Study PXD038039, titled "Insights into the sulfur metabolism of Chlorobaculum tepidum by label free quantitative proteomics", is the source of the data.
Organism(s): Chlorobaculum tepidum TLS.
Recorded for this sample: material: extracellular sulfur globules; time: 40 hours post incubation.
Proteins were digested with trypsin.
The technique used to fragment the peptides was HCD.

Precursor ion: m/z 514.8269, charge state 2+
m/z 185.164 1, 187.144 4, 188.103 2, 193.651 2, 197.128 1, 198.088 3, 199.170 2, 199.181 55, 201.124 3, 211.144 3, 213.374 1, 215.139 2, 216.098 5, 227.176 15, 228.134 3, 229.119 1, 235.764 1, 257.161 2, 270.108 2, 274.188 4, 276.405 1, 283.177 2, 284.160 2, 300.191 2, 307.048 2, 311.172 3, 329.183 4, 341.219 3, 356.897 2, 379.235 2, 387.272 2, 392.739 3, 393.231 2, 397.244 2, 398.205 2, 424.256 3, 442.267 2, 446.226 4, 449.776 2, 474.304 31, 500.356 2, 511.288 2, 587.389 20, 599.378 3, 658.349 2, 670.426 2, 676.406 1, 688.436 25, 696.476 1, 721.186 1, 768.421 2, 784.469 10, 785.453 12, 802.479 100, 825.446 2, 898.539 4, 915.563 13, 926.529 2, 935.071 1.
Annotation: 274.188 is y2; 387.272 is y3; 474.304 is y4; 587.389 is y5; 688.436 is y6; 802.479 is y7; 915.563 is y8; 227.176 is b2; 341.219 is b3; 442.267 is b4; 257.161 is y2-NH3; 670.426 is y6-H2O; 784.469 is y7-H2O; 785.453 is y7-NH3; 392.739 is y7-H2O 2+; 393.231 is y7-NH3 2+; 898.539 is y8-NH3; 449.776 is y8-NH3 2+; 424.256 is b4-H2O; 199.181 is a2; 187.144 is internal TI-CO; 188.103 is internal NT-CO; 197.128 is internal TI-H2O; 198.088 is internal NT-H2O; 201.124 is internal IS; 215.139 is internal TI; 216.098 is internal NT; 228.134 is internal LN; 300.191 is internal SIV; 311.172 is internal LNT-H2O; 329.183 is internal LNT
Call: LLNTISIVR
Certainty: 99%
Modified residues: none
Formula: C46H85N13O13
Calculated monoisotopic mass: 1027.6390 Da
Precursor error: +0.3 ppm
Matched intensity: 87%
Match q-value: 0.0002
Source protein: ATPase, ParA family (CT1852, Q8KBD6)
Location: 162-170
Species: Chlorobaculum tepidum
Precursor neutral mass: 1027.639 Da
Order taken from the database: V8-R9